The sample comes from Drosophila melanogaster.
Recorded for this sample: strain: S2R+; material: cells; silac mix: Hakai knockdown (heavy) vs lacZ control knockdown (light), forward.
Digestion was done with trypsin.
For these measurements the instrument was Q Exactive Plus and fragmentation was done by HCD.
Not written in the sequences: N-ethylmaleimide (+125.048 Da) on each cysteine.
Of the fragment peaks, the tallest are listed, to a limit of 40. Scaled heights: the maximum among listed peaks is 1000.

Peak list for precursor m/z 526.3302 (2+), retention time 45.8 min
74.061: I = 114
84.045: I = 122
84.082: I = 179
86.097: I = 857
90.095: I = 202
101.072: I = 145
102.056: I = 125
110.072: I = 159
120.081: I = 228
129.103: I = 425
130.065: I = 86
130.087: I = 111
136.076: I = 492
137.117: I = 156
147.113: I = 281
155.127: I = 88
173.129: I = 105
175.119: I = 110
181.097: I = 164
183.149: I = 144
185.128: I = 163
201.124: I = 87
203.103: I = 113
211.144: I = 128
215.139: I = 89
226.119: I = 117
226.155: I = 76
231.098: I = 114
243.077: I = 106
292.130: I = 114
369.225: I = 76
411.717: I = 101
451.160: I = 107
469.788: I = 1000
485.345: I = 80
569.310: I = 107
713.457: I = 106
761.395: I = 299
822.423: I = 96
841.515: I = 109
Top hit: LPQVEPLKK
Est. probability: 0.99
Modifications: none | Formula: C49H86N12O13 | Cleavages seen: 5 of 8
Fragment ions: 147.11 y1; 485.35 y4; 713.46 y6; 841.52 y7; 469.79 y8(2+); 211.14 b2; 129.10 y1-H2O; 130.09 y1-NH3; 183.15 a2; 84.05 E-H2O immonium; 84.08 K-NH3 immonium; 86.10 L/I immonium; 101.07 Q immonium; 102.06 E immonium